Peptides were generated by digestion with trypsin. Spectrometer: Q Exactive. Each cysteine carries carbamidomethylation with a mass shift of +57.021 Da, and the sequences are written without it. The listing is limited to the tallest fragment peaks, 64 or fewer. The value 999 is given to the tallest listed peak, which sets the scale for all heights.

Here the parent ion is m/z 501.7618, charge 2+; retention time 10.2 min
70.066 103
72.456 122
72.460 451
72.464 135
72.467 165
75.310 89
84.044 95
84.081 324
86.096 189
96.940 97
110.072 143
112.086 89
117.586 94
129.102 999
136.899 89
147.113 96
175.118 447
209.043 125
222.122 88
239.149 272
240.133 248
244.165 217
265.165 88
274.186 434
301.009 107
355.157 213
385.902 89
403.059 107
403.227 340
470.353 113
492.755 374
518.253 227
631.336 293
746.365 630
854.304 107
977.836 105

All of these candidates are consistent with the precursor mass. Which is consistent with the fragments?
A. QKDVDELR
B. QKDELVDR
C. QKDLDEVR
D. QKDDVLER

Choice C, QKDLDEVR.

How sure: 99%
Identified fragments:
ion	m/z
imm E-H2O	84.044
imm K-NH3	84.081
imm L/I	86.096
imm R-NH3	112.086
y1	175.118
b2-H2O	239.149
b2-NH3	240.133
y2	274.186
b3-NH3	355.157
y3	403.227
parent-H2O++	492.755
y4	518.253
y5	631.336
y6	746.365